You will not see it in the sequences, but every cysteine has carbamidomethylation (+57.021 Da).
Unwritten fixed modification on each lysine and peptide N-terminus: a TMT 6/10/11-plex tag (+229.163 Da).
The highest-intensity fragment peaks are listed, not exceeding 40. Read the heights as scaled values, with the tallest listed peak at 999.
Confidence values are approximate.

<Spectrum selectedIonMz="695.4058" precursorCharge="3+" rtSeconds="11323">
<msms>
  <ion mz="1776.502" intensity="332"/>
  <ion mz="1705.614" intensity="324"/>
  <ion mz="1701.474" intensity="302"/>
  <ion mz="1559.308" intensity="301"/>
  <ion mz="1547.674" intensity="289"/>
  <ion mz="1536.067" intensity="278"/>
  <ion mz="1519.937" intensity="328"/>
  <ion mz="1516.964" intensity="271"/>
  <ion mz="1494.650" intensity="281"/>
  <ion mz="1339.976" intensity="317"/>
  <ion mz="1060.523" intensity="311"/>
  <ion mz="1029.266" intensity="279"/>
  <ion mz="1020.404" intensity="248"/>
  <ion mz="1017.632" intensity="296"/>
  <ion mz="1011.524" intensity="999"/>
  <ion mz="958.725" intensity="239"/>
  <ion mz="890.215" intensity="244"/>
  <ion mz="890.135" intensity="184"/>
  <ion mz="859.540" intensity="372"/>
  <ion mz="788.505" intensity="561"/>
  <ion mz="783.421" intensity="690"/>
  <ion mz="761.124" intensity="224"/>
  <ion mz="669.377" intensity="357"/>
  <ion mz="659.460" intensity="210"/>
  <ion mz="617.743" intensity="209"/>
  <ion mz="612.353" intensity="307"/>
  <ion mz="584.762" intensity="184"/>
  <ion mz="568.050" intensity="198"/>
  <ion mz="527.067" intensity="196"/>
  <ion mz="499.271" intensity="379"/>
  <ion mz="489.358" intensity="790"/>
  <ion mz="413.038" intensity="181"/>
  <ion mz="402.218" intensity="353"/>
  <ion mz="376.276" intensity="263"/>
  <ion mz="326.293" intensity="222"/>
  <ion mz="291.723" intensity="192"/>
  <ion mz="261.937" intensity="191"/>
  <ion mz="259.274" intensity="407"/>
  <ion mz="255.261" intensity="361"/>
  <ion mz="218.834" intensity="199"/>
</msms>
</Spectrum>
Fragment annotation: 376.276: y1 +K, 489.358: y2 +I, 659.460: y4 +GI, 788.505: y5 +E, 859.540: y6 +A, 402.218: b2 +GD, 499.271: b3 +P, 612.353: b4 +L, 669.377: b5 +G, 783.421: b6 +N, 1011.524: b8 +LD
Call: GDPLGNLDITAEGIIK
Posterior probability: 99%
PTMs: only the fixed ones; Monoisotopic mass: 2083.1931 Da; Share of listed intensity explained: 41%; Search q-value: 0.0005; Taxon: Mytilus galloprovincialis; Order not shown by the fragments: G1-D2, L7-D8, I9-T10, G13-I14

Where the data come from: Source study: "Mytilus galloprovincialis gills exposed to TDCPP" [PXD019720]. This sample is of Mytilus galloprovincialis origin. Recorded for this sample: run type: fraction series; material: gills; mixed conditions: control, solvent control (acetone) and TDCPP 10 µg/L at 7 and 28 days; extract: high pH reversed-phase peptide fraction; fraction: fraction 4. Cleaved with trypsin. Analysis was carried out on LTQ Orbitrap Elite.